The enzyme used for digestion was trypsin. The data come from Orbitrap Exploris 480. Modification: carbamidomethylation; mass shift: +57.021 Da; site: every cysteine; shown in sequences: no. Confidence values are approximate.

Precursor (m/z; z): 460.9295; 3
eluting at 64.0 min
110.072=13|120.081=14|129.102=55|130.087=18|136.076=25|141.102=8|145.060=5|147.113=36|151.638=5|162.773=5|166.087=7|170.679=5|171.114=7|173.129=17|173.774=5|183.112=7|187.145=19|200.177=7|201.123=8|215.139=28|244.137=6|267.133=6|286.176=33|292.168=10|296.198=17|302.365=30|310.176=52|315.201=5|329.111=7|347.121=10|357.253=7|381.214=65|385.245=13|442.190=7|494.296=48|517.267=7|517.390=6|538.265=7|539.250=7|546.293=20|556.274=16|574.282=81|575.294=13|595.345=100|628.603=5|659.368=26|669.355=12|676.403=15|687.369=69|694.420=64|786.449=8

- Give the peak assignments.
  y1+ +K at 147.113, y2+ +Y at 310.176, y3+ +A at 381.214, y4+ +L at 494.296, y5+ +T at 595.345, y6+ +V at 694.420, b3+ +KVS at 315.201, b5+ +DS at 517.267, b6+ +G at 574.282, b7+ +I at 687.369, b8+ +V at 786.449, y1-H2O+ at 129.102, y1-NH3+ at 130.087, y2-H2O+ at 292.168, y6-H2O+ at 676.403, b6-H2O+ at 556.274, b7-H2O+ at 669.355, a2+ at 200.177, a6+ at 546.293, SG internal at 145.060, GI internal at 171.114, VT-CO internal at 173.129, VT-H2O internal at 183.112, TL-CO internal at 187.145, VT internal at 201.123, TL internal at 215.139, TLA internal at 286.176, SDSG internal at 347.121, VTLA internal at 385.245, Y immonium at 136.076

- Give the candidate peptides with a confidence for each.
  KVSDSGIVTLAYK
Estimated confidence: 99%
Could also be: none

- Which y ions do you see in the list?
  y1, y2, y3, y4, y5 and y6.

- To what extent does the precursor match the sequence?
  Taking 460.9293 as the calculated m/z, the error equals +0.5 ppm.

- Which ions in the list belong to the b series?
  b3, b5, b6, b7 and b8.

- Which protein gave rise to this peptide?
  Non-selective voltage-gated ion channel 1 (POR1, P04840), residues 236 to 248.